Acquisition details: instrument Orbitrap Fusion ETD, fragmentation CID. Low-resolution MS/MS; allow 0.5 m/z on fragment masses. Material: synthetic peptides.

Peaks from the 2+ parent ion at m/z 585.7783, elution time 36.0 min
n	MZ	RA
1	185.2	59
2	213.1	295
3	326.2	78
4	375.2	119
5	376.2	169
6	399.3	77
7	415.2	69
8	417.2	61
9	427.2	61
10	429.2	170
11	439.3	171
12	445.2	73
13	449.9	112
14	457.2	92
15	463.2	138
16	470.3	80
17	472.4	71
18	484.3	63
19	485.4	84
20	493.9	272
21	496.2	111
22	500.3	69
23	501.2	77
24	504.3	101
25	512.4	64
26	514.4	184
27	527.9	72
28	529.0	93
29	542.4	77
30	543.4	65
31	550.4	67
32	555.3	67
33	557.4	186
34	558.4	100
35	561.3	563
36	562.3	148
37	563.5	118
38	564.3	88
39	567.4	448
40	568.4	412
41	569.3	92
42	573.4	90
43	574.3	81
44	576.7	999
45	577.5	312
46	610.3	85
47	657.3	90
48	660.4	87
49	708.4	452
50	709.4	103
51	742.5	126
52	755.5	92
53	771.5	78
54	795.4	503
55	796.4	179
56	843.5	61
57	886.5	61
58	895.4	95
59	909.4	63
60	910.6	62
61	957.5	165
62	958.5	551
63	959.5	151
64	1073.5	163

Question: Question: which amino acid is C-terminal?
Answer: Arginine, written R.

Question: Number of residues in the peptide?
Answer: Residues: 10.

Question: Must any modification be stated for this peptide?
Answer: No reportable modification.

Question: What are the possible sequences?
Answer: {"PDYSFGELSR": "secure"}

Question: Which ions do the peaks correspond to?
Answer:
185.2  a2
213.1  b2
375.2  y3
376.2  b3
445.2  b4-H2O
463.2  b4
504.3  y4
561.3  y5
562.3  y5 M+1
576.7  precursor-H2O(2+)
610.3  b5
708.4  y6
709.4  y6 M+1
795.4  y7
909.4  b8
958.5  y8
959.5  y8 M+1
1073.5  y9